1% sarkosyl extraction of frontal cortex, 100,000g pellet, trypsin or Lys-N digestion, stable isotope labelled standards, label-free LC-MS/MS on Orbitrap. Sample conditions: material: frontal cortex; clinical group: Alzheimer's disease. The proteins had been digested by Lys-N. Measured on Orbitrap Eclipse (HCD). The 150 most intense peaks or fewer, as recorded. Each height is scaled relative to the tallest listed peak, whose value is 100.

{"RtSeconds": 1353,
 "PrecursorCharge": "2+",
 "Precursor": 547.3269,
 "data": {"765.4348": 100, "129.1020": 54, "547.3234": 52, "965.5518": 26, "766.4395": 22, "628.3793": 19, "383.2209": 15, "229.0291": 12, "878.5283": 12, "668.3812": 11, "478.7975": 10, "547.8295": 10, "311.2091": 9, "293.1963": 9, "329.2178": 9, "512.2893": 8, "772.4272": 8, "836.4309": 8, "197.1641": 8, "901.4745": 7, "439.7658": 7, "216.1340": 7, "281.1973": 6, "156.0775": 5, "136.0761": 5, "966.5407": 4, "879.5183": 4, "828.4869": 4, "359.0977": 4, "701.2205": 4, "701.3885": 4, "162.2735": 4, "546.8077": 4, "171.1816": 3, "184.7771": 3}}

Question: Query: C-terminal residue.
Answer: H = histidine.

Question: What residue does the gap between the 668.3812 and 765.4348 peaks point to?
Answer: Gap: 97.0536 | Match: proline (P) | Residue mass: 97.0528

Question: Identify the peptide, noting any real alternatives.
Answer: KSLPGVVTRH
Chance of being right: 99%

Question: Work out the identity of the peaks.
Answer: {"156.0775": "y1", "216.1340": "b2", "311.2091": "b3-H2O", "329.2178": "b3", "383.2209": "y7^2", "439.7658": "y8^2", "512.2893": "y4", "547.3234": "p^2", "547.8295": "p^2+i", "668.3812": "y6", "765.4348": "y7", "766.4395": "y7+i", "878.5283": "y8", "965.5518": "y9"}

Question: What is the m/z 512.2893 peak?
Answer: m/z 512.2893 is identified as y4, representing the last 4 residues (VTRH), charge 1+.

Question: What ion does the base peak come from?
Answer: m/z 765.4348 corresponds to y7, i.e. the last 7 residues (PGVVTRH), charge 1+.